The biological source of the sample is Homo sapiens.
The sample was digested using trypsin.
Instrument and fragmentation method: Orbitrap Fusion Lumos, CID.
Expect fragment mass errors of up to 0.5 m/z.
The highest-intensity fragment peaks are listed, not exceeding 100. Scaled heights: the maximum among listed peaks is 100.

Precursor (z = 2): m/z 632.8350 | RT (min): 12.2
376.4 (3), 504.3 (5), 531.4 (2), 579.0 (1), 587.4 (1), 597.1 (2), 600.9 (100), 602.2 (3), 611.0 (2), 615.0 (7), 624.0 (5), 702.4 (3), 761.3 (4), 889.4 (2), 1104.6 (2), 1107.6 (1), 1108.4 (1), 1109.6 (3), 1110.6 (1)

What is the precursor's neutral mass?
Taking the proton mass 1.00728 off the m/z and then multiplying by 2 gives 1263.655 Da.

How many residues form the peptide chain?
The peptide is 9 residues long.

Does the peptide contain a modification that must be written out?
Yes. What should be reported: a TMTpro tag on the N-terminus and oxidation on M7.

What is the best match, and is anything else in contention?
[+304.2071]-AQPTPGM[+15.9949]SR (0.95)

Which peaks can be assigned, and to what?
504.3 b2+ | 624.0 precursor-H2O++ | 761.3 y7+ | 702.4 b4+ | 376.4 b1+ | 889.4 y8+

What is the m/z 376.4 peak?
Ion b1+ is the peak at m/z 376.4: the first residue (A), charge 1+.

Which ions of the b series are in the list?
b1, b2 and b4.